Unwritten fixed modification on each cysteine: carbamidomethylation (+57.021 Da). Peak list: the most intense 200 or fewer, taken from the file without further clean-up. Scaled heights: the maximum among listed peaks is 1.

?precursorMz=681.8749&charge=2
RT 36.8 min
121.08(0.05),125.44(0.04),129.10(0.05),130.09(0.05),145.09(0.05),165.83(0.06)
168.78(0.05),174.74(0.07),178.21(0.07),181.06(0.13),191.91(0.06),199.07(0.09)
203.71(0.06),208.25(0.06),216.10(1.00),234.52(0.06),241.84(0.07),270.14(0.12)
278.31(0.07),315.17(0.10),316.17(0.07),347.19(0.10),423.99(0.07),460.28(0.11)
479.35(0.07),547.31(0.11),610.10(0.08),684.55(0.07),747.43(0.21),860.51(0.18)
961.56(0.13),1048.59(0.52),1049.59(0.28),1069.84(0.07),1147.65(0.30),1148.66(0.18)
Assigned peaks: 347.19 y3 +AEK; 460.28 y4 +I; 547.31 y5 +S; 747.43 y7 +SL; 860.51 y8 +L; 961.56 y9 +T; 1048.59 y10 +S; 1147.65 y11 +V; 216.10 b2 +SQ; 315.17 b3 +V; 129.10 y1-H2O; 130.09 y1-NH3; 199.07 b2-NH3; 1049.59 y10 isotope; 1148.66 y11 isotope
Interpretation: SQVSTLSLSIAEK
Match confidence: confident, 99%
Theoretical neutral mass: 1361.7402 Da; Error: -3.6 ppm; Source protein: ATP synthase subunit b (atpF, A5FL32); Neutral mass: 1361.735 Da; Stretches of unproven order: S1-Q2, S7-L8, A11-K13

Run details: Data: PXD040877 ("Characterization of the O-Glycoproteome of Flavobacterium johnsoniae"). Sample from Flavobacterium johnsoniae UW101. Conditions of this sample: strain: UW101; extract: SDS-PAGE gel bands, trypsin digest. The digest was prepared with trypsin. Mass spectrometer used: Orbitrap Fusion Lumos.